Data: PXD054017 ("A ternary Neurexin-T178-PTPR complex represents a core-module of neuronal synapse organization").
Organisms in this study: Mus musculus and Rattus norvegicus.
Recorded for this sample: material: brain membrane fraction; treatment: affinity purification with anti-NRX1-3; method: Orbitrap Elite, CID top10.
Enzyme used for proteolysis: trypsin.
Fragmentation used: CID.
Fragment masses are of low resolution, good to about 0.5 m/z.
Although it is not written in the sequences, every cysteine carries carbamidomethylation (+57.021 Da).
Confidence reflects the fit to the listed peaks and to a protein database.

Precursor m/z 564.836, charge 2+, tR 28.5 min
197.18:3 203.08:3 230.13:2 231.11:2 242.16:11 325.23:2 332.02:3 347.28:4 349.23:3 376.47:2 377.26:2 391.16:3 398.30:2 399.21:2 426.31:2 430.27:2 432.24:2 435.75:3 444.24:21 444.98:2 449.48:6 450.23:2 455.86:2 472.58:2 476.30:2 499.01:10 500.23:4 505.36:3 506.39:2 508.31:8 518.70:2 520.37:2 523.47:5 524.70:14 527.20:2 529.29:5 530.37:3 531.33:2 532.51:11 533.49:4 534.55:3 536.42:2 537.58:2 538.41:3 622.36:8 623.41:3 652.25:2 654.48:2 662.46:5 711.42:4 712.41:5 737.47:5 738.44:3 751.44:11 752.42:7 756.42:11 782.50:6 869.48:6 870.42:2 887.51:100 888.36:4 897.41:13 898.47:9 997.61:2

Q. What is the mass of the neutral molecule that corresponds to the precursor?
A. Evaluating 2 × (m/z − 1.00728) gives 1127.657 Da.

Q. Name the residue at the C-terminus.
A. L/I, that is, leucine or isoleucine.

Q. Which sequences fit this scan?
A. LKPQVSESKL
How sure: near certain, 99%

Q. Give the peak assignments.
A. b2 at 242.16 | y3 at 347.28 | y8++ at 444.24 | b4-NH3 at 450.23 | y4 at 476.30 | y9++ at 508.31 | a5 at 538.41 | y6 at 662.46 | b7 at 782.50 | y8 at 887.51 | y8 isotope at 888.36